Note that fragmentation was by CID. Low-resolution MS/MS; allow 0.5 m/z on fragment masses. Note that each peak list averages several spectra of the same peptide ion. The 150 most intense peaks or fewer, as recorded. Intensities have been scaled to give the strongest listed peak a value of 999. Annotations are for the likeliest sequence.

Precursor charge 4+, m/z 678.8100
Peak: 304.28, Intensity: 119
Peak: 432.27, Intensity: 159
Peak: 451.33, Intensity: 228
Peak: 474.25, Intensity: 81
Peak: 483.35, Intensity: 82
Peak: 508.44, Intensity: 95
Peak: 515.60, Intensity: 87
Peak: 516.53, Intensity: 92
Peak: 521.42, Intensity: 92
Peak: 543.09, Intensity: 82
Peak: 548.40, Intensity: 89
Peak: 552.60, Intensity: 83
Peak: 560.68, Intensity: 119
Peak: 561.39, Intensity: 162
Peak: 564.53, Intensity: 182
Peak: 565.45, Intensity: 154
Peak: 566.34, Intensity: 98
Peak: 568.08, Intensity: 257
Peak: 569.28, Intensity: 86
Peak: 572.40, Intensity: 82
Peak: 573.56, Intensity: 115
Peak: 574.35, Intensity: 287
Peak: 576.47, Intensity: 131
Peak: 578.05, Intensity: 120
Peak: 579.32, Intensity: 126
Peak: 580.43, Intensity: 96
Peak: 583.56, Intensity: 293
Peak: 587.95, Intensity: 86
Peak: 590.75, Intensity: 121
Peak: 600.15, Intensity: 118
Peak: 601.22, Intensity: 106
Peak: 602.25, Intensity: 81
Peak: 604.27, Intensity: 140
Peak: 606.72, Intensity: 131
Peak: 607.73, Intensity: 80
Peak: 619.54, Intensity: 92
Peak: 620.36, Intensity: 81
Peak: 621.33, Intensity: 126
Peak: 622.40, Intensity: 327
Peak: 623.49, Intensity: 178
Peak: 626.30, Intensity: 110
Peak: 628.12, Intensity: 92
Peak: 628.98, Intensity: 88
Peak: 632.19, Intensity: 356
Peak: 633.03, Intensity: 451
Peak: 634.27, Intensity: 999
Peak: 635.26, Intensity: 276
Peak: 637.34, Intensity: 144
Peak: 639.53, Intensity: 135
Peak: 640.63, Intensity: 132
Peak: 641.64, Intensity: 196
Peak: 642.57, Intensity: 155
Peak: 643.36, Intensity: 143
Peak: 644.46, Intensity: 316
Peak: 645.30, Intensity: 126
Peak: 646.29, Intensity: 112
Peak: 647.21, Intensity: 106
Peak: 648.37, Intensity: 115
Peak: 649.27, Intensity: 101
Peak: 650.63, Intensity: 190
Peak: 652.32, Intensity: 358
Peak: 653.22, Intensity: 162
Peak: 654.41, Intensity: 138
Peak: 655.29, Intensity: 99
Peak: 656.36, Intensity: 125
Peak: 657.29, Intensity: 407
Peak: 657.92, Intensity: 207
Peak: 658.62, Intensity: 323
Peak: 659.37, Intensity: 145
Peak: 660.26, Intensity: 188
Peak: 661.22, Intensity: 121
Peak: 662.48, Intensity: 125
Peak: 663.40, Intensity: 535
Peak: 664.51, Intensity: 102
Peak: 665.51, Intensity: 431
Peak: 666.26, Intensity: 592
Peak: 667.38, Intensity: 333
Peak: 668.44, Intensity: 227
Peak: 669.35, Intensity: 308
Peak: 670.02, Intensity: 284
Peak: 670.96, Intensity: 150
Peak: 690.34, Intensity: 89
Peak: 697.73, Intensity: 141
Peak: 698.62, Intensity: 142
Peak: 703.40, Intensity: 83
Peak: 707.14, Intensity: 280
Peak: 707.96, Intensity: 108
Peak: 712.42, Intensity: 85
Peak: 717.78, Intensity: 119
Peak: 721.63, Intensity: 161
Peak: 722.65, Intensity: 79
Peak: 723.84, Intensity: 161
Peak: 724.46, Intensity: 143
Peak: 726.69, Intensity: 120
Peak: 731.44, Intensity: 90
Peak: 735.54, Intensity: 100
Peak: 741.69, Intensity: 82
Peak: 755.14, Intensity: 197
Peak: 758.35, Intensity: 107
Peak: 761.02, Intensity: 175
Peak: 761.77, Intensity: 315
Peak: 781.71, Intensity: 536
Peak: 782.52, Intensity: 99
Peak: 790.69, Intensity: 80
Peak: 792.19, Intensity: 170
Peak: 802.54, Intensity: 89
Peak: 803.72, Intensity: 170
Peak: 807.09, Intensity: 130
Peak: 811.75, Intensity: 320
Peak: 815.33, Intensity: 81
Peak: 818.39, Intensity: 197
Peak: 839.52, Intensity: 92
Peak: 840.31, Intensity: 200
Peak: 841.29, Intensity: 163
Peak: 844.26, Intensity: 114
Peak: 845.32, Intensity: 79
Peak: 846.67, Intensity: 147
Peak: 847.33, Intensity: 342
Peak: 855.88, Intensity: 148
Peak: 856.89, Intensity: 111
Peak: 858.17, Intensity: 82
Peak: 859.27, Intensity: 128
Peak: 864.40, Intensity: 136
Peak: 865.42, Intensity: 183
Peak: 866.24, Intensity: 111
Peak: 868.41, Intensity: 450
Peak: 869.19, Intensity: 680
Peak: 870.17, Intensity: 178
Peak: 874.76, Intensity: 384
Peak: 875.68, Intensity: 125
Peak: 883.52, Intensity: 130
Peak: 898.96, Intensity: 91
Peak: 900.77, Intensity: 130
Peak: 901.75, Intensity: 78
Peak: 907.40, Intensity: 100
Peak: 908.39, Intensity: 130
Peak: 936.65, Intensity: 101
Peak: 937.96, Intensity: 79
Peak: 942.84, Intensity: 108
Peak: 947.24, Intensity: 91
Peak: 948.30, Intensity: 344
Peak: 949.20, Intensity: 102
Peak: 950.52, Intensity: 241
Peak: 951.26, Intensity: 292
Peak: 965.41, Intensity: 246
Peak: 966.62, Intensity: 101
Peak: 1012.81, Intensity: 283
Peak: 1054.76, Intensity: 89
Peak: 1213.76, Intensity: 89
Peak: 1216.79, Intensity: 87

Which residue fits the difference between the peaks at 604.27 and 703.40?
Delta = 99.13; match: valine (V) (residue mass 99.07).

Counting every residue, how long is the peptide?
20 residues long.

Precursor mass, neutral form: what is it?
In daltons, 2711.211, from (m/z − 1.00728) × 4.

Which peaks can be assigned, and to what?
y2 +ER at 304.28, y3 +Q at 432.27, y4 +E at 561.39, y6 +EQ at 818.39, y7 +M[Oxidation] at 965.41, b3 +[iTRAQ8plex]-IGE at 604.27, b4 +V at 703.40, b10^2+ at 650.63, b11^2+ +M[Oxidation] at 723.84, b12^2+ +D at 781.71, b13^2+ +W at 874.76, b14^2+ +M[Oxidation] at 948.30

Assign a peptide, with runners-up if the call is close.
[iTRAQ8plex]-IGEVHEGTATM[Oxidation]DWM[Oxidation]EQEQER
Posterior probability: 95%

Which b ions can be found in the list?
b3, b4, b10, b11, b12, b13 and b14.

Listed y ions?
y2, y3, y4, y6 and y7.

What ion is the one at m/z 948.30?
m/z 948.30 is labelled b14^2+, which refers to the first 14 residues (IGEVHEGTATMDWM), charge 2+.